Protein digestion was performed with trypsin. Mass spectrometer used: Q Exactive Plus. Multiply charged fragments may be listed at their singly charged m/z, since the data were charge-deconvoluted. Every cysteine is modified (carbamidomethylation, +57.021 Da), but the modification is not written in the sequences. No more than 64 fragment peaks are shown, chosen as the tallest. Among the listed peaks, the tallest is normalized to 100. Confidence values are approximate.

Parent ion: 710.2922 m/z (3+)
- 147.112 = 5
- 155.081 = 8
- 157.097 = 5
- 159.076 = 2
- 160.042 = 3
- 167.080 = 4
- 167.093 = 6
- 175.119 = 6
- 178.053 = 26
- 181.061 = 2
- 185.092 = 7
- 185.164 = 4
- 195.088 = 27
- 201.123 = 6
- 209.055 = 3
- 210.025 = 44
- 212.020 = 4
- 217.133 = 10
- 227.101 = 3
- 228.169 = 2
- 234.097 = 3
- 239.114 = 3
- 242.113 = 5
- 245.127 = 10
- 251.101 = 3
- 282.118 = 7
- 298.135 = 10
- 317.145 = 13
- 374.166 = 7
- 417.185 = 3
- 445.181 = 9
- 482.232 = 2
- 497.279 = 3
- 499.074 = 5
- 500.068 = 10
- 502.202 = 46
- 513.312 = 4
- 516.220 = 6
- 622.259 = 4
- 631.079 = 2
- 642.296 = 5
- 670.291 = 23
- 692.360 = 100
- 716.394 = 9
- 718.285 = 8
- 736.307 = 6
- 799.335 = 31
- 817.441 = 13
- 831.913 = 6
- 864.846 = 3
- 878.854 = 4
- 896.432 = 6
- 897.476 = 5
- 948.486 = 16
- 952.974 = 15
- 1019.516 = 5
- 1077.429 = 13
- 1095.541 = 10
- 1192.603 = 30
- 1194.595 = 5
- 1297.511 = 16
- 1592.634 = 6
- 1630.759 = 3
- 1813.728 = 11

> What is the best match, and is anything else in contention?
HGSYGPAEYDYGHTGYGPSGG (99%)

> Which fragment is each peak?
mz,ion
167.093,a2
195.088,b2
242.113,int GPS
282.118,b3
317.145,y4
374.166,y5
417.185,a4
445.181,b4
502.202,b5
642.296,a7
670.291,b7
799.335,b8
1077.429,b10
1297.511,b12
1592.634,b15

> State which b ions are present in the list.
b2, b3, b4, b5, b7, b8, b10, b12 and b15.